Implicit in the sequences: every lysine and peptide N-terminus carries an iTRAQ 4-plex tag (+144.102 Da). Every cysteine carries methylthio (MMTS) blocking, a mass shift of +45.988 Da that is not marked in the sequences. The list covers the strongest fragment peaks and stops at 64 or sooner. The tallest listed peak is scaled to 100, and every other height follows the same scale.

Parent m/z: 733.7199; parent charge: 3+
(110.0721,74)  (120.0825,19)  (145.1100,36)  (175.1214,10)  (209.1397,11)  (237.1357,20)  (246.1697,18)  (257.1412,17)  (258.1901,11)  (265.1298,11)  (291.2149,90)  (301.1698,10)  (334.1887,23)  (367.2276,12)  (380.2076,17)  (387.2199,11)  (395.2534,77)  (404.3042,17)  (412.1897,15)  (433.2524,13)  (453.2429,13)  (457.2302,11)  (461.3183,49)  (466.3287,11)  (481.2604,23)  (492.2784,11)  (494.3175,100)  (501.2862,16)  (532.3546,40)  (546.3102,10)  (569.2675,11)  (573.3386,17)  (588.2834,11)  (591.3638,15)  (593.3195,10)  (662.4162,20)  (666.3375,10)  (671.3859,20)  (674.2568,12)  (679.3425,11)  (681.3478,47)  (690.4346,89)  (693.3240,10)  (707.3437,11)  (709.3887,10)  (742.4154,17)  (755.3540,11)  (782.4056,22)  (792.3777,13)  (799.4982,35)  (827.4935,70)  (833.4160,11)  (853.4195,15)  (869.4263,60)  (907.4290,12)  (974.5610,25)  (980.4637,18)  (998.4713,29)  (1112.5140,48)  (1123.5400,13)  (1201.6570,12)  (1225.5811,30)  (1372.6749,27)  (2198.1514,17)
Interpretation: LHVPVHFLNESTCAGIK
Reliability: 0.99
Molecular formula: C93[13C]6H159N25[15N]2O25S2
Theoretical neutral mass: 2198.1584 Da
Share of listed intensity explained: 69%
Bond coverage: 16 of 16
Protein match: Large ribosomal subunit protein bL25 (rplY, A0A2W1K076)
Position in protein: 104-120
Species: Acidithiobacillus ferrooxidans
Neutral mass: 2198.138 Da
Peak annotations: 110.0721 Imm-H, 120.0825 Imm-F, 145.1100 whole tag, 258.1901 b1, 291.2149 y1, 395.2534 b2, 404.3042 y2, 433.2524 internal HVPV, 461.3183 y3, 466.3287 a3, 494.3175 b3, 532.3546 y4, 591.3638 b4, 681.3478 y5, 690.4346 b5, 709.3887 b11^2, 755.3540 y12^2, 782.4056 y6, 799.4982 a6, 827.4935 b6, 853.4195 y14^2, 869.4263 y7, 974.5610 b7, 980.4637 y8-H2O, 998.4713 y8, 1112.5140 y9, 1225.5811 y10, 1372.6749 y11

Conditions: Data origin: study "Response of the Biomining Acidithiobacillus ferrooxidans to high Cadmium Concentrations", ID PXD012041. Taxonomy: Acidithiobacillus ferrooxidans ATCC 53993. Recorded for this sample: strain: ATCC 53993; material: cells; itraq mix: control (114), adapted to 100 mM CdSO4 (115), 60 min shock in 75 mM CdSO4 (116). Digestion of the proteins employed trypsin. The instrument in this experiment was TripleTOF 5600.